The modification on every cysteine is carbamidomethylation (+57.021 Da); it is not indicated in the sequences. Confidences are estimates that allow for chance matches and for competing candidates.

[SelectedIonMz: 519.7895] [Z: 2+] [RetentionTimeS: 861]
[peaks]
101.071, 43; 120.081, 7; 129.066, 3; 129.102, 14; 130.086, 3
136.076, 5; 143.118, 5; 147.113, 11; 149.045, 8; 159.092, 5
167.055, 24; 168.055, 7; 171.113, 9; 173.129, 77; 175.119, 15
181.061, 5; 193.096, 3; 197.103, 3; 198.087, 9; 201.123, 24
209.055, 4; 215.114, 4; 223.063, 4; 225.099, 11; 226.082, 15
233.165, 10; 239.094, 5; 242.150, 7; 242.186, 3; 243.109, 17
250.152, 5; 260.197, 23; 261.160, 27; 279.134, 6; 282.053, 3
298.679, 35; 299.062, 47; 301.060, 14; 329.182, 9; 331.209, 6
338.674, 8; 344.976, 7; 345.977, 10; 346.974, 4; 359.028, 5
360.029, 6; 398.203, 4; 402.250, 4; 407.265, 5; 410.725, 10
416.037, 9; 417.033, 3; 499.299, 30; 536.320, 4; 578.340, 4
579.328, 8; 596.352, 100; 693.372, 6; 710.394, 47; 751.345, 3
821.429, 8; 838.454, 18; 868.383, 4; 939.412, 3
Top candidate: SLQNPPAGVR
Match probability: 0.99
PTMs: none | Molecular formula: C44H75N15O14 | Calculated monoisotopic mass: 1037.5618 Da | Mass error: +2.6 ppm | Explained intensity: 55% | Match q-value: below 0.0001 | Protein match: Uncharacterized protein (CHLRE_09g392282v5, A0A2K3DE97) | Location: 2826-2835 | Species: Chlamydomonas reinhardtii | Residues whose order the peaks leave open: S1-L2, G8-V9
Peaks accounted for: 175.12 (y1), 331.21 (y3), 402.25 (y4), 499.30 (y5), 250.15 (y5++), 596.35 (y6), 298.68 (y6++), 710.39 (y7), 838.45 (y8), 201.12 (b2), 329.18 (b3), 579.33 (y6-NH3), 693.37 (y7-NH3), 821.43 (y8-NH3), 173.13 (a2), 129.07 (internal AG), 215.11 (internal QN-CO), 242.15 (internal LQ), 243.11 (internal QN), 101.07 (imm Q)

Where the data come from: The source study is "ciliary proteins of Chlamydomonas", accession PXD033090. Sampled organism(s): Chlamydomonas reinhardtii. The sample: strain: 21gr (CC-1690, mt+); genotype: wild type; material: cilia. The digest was prepared with trypsin. Measured on Q Exactive HF (HCD).